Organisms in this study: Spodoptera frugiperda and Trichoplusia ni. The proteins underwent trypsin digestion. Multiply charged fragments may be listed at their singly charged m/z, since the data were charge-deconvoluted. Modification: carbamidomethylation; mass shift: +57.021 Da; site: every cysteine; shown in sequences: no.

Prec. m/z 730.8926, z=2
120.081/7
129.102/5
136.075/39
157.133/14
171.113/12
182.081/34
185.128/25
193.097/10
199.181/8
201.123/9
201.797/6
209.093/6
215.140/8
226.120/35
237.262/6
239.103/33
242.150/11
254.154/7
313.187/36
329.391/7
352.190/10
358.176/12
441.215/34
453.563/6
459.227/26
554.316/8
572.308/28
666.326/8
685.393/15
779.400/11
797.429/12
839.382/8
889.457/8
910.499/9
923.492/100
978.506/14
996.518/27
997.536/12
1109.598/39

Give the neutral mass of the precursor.
1459.771 Da, i.e. (m/z − 1.00728) × 2.

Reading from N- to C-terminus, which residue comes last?
Tyrosine, Y.

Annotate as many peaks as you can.
mz,ion
182.081,y1 +Y
239.103,y2 +G
352.190,y3 +L
923.492,y8
185.128,b2 +AL
313.187,b3 +Q
996.518,b9
1109.598,b10 +L
978.506,b9-H2O
157.133,a2
171.113,int LG
215.140,int TL
226.120,int QP
242.150,int LQ
358.176,int PPY
459.227,int PPYT
572.308,int PPYTL
685.393,int PPYTLL
136.075,immonium Y

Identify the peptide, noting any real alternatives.
ALQPQPPYTLLGY 99%